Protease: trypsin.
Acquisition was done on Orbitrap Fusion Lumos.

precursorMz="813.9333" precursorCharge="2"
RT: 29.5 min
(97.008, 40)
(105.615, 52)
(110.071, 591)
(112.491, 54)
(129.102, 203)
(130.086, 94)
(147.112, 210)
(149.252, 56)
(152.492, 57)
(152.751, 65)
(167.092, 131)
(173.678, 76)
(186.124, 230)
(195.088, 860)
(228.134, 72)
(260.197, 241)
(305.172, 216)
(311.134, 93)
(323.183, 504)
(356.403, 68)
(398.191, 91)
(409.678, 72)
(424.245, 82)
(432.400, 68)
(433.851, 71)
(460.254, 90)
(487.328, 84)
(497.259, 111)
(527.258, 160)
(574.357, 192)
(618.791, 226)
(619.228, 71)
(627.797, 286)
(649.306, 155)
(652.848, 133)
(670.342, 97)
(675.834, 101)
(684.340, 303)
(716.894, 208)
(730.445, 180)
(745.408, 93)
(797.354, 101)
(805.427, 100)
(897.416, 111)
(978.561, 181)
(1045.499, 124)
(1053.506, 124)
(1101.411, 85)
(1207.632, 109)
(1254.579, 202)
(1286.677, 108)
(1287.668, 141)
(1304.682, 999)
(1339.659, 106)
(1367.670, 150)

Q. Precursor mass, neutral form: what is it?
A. Computed: 1625.852 Da. Method: (m/z − 1.00728) × 2.

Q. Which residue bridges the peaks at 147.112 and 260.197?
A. They sit 113.085 apart, and that matches leucine or isoleucine (L/I) (residue mass 113.084).

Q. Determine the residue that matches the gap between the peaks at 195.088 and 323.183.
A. The spacing of 128.095 matches lysine (K), whose residue mass is 128.095.

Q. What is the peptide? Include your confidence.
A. HGKPNDTFGVSNLIK - almost certain

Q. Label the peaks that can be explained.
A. 110.07 -> Imm-H, 129.10 -> y1-H2O, 130.09 -> y1-NH3, 147.11 -> y1, 167.09 -> a2, 186.12 -> int(GK), 195.09 -> b2, 228.13 -> int(NL), 260.20 -> y2, 305.17 -> b3-H2O, 323.18 -> b3, 487.33 -> y4, 527.26 -> b10++, 574.36 -> y5, 618.79 -> b12-H2O++, 627.80 -> b12++, 649.31 -> b6, 652.85 -> y12++, 684.34 -> b13++, 716.89 -> y13++, 730.45 -> y7, 745.41 -> y14++, 805.43 -> precursor-NH3++, 897.42 -> b8, 978.56 -> y9, 1053.51 -> b10, 1207.63 -> y11, 1254.58 -> b12, 1286.68 -> y12-H2O, 1287.67 -> y12-NH3, 1304.68 -> y12, 1367.67 -> b13

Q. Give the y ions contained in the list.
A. y1, y2, y4, y5, y7, y9, y11, y12, y13 and y14.

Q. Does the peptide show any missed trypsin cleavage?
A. It has none.

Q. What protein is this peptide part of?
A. Peptidyl-prolyl cis-trans isomerase (CUC04_07045, A0A2G9IHU6), residues 244 to 258; the same sequence is also encoded elsewhere (other genes: 13).

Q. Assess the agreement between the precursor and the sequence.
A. By calculation the m/z is 813.9336, which means an error of -0.3 ppm.